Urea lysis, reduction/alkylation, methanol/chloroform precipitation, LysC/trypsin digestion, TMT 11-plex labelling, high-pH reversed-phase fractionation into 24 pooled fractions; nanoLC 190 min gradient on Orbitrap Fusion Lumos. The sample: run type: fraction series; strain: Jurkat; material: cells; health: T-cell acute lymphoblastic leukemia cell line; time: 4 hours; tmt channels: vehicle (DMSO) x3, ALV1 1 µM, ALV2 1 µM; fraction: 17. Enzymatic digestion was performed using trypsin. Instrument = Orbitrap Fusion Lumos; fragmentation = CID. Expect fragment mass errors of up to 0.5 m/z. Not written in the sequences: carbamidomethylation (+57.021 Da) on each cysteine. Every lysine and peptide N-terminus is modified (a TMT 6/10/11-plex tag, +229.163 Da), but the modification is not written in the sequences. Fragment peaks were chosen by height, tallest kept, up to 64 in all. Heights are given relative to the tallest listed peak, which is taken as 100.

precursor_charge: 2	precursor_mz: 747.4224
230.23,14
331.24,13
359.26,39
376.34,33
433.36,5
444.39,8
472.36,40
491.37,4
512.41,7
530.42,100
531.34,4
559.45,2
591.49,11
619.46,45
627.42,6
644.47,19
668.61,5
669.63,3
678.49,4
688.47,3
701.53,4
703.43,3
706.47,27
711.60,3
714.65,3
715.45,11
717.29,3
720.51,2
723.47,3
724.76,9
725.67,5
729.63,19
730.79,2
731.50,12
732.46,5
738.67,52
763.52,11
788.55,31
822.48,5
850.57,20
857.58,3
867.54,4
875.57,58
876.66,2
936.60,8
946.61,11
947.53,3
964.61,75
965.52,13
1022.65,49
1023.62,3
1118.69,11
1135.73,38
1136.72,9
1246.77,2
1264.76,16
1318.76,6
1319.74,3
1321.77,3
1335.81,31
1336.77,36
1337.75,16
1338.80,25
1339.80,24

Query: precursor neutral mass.
Multiplying (m/z − 1.00728) by 2 gives a neutral mass of 1492.830 Da.

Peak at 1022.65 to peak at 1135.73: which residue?
The spacing comes out at 113.08. That corresponds to leucine or isoleucine (L/I), residue mass 113.08.

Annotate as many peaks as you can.
376.34	y1 +K
433.36	y2 +G
530.42	y3 +P
644.47	y4 +N
731.50	y5 +S
788.55	y6 +G
875.57	y7 +S
1022.65	y8 +F
1135.73	y9 +L
359.26	b1 +E
472.36	b2 +L
619.46	b3 +F
706.47	b4 +S
763.52	b5 +G
850.57	b6 +S
964.61	b7 +N
1118.69	b9 +PG
512.41	y3-H2O
627.42	y4-NH3
857.58	y7-H2O
559.45	y9-H2O++
688.47	b4-H2O
946.61	b7-H2O
331.24	a1
444.39	a2
591.49	a3
678.49	a4
822.48	a6
936.60	a7
738.67	prec-H2O++
531.34	y3 13C
732.46	y5 13C
876.66	y7 13C
965.52	b7 13C
1023.62	y8 13C
1136.72	y9 13C

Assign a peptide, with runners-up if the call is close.
ELFSGSNPGK (99%)